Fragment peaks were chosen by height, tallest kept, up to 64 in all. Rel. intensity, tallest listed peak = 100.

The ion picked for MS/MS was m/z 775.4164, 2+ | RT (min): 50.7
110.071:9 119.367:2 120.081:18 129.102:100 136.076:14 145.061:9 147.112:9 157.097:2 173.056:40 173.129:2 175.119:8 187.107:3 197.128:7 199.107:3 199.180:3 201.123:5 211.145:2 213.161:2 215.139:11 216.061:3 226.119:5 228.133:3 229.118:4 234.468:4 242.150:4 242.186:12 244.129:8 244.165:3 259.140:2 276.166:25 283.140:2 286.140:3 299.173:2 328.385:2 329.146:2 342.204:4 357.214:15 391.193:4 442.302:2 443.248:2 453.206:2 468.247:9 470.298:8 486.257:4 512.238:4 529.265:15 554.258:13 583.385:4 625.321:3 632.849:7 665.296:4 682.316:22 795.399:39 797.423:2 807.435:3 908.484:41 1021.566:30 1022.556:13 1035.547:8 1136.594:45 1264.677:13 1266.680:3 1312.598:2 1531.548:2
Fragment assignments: 276.17 y(2), 391.19 y(3), 554.26 y(4), 682.32 y(5), 795.40 y(6), 908.48 y(7), 1021.57 y(8), 1136.59 y(9), 632.85 y(10) 2+, 173.06 b(1), 286.14 b(2), 529.27 b(4), 259.14 y(2)-NH3, 665.30 y(5)-NH3, 512.24 b(4)-NH3, 625.32 b(5)-NH3, 145.06 a(1), 201.12 int. DI-CO, 229.12 int. DI, 242.15 int. IQ, 242.19 int. IK, 244.13 int. KD, 342.20 int. DIL, 357.21 int. IKD, 470.30 int. IKDI, 136.08 Imm-Y
Best candidate: [Carbamyl]-EIKDILIQYDRT
Reliability: 0.99
Chemical formula: C68H112N18O23
Calculated monoisotopic mass: 1548.8148 Da
Explained intensity: 58%
Backbone bonds with an ion: 10 of 11
Protein match: Small ribosomal subunit protein uS9 (RPS16, P62249)
Location: 107-118
Protein's organism: Homo sapiens

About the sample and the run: Sampled organism(s): Homo sapiens. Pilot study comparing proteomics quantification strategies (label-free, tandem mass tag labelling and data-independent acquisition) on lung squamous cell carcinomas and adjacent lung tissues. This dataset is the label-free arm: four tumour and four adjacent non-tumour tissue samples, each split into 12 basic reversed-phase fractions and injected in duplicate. Conditions of this sample: material: lung tissue; clinical group: lung squamous cell carcinoma tumor; method: label-free LC-MS/MS, Q Exactive, basic reversed-phase fractionation; fraction: bRPLC fraction 06. The experiment used HCD for fragmentation.